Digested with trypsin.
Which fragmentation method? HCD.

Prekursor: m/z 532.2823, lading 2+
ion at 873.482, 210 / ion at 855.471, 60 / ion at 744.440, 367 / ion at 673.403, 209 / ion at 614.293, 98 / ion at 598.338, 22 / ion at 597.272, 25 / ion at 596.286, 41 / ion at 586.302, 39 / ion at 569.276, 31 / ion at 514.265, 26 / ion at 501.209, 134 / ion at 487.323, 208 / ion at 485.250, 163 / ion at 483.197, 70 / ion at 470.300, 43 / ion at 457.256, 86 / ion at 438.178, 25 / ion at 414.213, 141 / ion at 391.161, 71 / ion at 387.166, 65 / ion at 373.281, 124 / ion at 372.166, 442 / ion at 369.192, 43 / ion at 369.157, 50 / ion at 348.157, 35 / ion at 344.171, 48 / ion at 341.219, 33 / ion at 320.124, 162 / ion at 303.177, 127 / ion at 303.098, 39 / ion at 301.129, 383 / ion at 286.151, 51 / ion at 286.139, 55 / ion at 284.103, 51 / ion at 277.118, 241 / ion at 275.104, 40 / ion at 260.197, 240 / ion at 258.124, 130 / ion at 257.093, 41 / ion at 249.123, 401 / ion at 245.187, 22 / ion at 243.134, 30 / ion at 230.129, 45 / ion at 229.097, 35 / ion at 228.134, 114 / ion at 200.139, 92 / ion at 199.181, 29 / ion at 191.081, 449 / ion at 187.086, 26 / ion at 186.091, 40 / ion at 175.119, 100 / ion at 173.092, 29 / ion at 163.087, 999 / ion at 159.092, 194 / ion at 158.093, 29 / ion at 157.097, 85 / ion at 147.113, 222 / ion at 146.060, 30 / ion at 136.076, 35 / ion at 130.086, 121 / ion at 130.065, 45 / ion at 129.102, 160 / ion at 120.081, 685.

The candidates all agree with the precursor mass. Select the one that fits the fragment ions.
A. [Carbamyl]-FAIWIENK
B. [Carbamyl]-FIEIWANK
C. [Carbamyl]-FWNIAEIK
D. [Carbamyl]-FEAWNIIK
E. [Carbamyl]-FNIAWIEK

Option D. Matched ions (b and y): 3 for A, 3 for B, 4 for C, 10 for D and 3 for E.

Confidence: 0.99
Ion assignments: 147.113 y1, 260.197 y2, 373.281 y3, 487.323 y4, 673.403 y5, 744.440 y6, 873.482 y7, 191.081 b1, 320.124 b2, 391.161 b3, 129.102 y1-H2O, 130.086 y1-NH3, 470.300 y4-NH3, 855.471 y7-H2O, 163.087 a1, 200.139 int NI-CO, 228.134 int NI, 230.129 int AW-CO, 258.124 int AW, 301.129 int WN, 341.219 int NII, 369.157 int EAW-H2O, 372.166 int AWN, 387.166 int EAW, 414.213 int WNI, 485.250 int AWNI, 501.209 int EAWN, 120.081 immonium F, 159.092 immonium W